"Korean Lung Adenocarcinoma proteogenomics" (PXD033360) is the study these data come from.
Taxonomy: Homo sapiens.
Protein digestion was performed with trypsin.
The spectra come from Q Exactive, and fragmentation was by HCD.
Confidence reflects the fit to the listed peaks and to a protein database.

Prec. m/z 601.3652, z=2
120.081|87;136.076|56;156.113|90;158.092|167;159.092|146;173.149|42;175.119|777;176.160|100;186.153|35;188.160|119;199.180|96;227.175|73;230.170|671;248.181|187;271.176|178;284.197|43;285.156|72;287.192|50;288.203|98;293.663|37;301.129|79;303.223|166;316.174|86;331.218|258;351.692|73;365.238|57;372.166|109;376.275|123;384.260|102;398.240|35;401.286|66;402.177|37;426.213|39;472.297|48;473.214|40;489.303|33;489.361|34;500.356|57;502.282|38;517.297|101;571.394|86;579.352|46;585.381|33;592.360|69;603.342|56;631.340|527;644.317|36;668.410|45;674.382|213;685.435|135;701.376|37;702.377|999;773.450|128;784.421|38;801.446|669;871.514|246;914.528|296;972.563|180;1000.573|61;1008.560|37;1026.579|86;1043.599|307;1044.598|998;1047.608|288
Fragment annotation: 175.119 y1 +R, 288.203 y2 +L, 401.286 y3 +L, 500.356 y4 +V, 571.394 y5 +A, 685.435 y6 +N, 871.514 y7 +W, 331.218 b1 +(tmt)-T, 517.297 b2 +W, 631.340 b3 +N, 702.377 b4 +A, 801.446 b5 +V, 914.528 b6 +L, 158.092 y1-NH3, 271.176 y2-NH3, 384.260 y3-NH3, 668.410 y6-NH3, 784.421 b5-NH3, 303.223 a1, 489.303 a2, 603.342 a3, 674.382 a4, 773.450 a5, 592.360 precursor-H2O++, 199.180 int(LL-CO), 227.175 int(LL), 284.197 int(AVL), 285.156 int(NAV), 301.129 int(WN), 372.166 int(WNA), 398.240 int(NAVL), 159.092 imm W, 230.170 cleaved tag
ID: (tmt)-TWNAVLLR (confidence 0.99)
Mods: a TMT 6/10/11-plex tag on the N-terminus
Elemental formula: C53[13C]4H93N14[15N]O13
Theoretical neutral mass: 1200.7182 Da
Precursor mass error: -1.9 ppm
Bonds covered: 7 of 7
Order not fixed by the main ion series: none